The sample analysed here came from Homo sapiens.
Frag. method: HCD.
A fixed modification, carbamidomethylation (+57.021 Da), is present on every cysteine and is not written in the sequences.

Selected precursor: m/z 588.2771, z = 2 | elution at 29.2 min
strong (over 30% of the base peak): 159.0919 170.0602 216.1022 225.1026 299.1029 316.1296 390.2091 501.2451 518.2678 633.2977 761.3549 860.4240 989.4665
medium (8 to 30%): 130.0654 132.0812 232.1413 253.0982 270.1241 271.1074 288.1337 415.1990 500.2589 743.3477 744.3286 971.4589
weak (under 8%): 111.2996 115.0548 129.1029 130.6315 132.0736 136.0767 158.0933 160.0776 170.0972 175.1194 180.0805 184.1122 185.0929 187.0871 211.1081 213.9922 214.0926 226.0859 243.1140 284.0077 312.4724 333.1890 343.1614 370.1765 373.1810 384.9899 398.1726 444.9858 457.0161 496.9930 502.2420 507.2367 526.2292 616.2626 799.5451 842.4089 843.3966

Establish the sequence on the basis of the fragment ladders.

In neutral form, the 2+ precursor at m/z 588.2771 has a mass of 1174.540 Da.

y ions in order from the C-terminus, measured from water plus a proton (19.018):
y1 175.1194: +156.1016 = R
y2 232.1413: +57.0219 = G
y3 333.1890: +101.0477 = T
y4 390.2091: +57.0201 = G
y5 518.2678: +128.0587 = Q
y6 633.2977: +115.0299 = D
y7 761.3549: +128.0572 = Q
y8 860.4240: +99.0691 = V
y9 989.4665: +129.0425 = E
Going from the last y ion to the whole peptide (MH+): 186.08 = W

We read the b series from the N-terminus, starting from a proton (1.007):
b2 316.1296: +315.1223 = a gap that may be E + W (this step gives no order)
b3 415.1990: +99.0694 = V

This spectrum was matched to WEVQDQGTGR, which has a computed mass of 1174.537 Da.

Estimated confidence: 99%
Annotation:
158.09  y_1-NH3
159.09  W immonium
175.12  y_1
232.14  y_2
288.13  a_2
316.13  b_2
333.19  y_3
343.16  int. VQD
373.18  y_4-NH3
390.21  y_4
415.20  b_3
500.26  y_5-H2O
501.25  y_5-NH3
518.27  y_5
526.23  b_4-NH3
633.30  y_6
743.35  y_7-H2O
744.33  y_7-NH3
761.35  y_7
842.41  y_8-H2O
843.40  y_8-NH3
860.42  y_8
971.46  y_9-H2O
989.47  y_9